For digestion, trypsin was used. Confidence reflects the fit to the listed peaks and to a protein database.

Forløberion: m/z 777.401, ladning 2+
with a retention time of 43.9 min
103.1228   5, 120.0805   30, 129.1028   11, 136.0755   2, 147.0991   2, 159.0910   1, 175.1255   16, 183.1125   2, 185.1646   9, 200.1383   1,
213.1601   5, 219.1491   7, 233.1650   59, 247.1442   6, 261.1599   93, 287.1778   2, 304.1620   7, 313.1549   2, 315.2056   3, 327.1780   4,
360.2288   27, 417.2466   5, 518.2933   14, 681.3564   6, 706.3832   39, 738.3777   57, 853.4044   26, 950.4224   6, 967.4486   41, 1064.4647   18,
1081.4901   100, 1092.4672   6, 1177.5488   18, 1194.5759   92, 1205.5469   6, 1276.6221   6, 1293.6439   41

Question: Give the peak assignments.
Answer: 304.1620 (y2 +ER) | 417.2466 (y3 +I) | 518.2933 (y4 +T) | 681.3564 (y5 +Y) | 738.3777 (y6 +G) | 853.4044 (y7 +D) | 967.4486 (y8 +N) | 1081.4901 (y9 +N) | 1194.5759 (y10 +L) | 1293.6439 (y11 +V) | 261.1599 (b2 +LF) | 360.2288 (b3 +V) | 950.4224 (y8-NH3) | 1064.4647 (y9-NH3) | 1177.5488 (y10-NH3) | 1276.6221 (y11-NH3) | 233.1650 (a2) | 185.1646 (int. VL-CO) | 213.1601 (int. VL) | 219.1491 (int. FV-CO) | 247.1442 (int. FV) | 120.0805 (Imm-F) | 136.0755 (Imm-Y)

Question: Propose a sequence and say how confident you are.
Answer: LFVLNNDGYTIER, 99%

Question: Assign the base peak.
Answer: What appears at m/z 1081.4901 is y9, namely the last 9 residues (NNDGYTIER), charge 1+.

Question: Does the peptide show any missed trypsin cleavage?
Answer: Zero missed sites.